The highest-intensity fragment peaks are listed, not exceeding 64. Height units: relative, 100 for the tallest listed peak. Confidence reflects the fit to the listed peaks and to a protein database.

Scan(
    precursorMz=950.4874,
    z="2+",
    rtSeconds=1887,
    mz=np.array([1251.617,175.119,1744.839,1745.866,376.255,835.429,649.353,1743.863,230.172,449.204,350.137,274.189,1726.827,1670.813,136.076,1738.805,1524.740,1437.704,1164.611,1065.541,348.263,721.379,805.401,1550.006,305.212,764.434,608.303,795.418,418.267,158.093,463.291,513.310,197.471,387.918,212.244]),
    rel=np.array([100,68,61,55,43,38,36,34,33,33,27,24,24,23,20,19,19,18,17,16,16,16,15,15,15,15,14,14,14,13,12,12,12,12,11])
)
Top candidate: [TMTpro]-ASADSSLENLSTASSR, probable
Modifications: a TMTpro tag on the N-terminus
Error: +5.1 ppm
Observed mass: 1898.960 Da
Peak identities: 175.119 = y1, 608.303 = y6, 721.379 = y7, 835.429 = y8, 1251.617 = y12, 1437.704 = y14, 1524.740 = y15, 376.255 = b1, 463.291 = b2, 649.353 = b4, 1065.541 = b8, 158.093 = y1-NH3, 805.401 = b6-H2O, 348.263 = a1

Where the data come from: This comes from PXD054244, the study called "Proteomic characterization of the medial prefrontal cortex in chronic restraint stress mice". Sample from Mus musculus. Conditions of this sample: material: medial prefrontal cortex. Proteins were digested with trypsin. Data acquired on Orbitrap Fusion Lumos.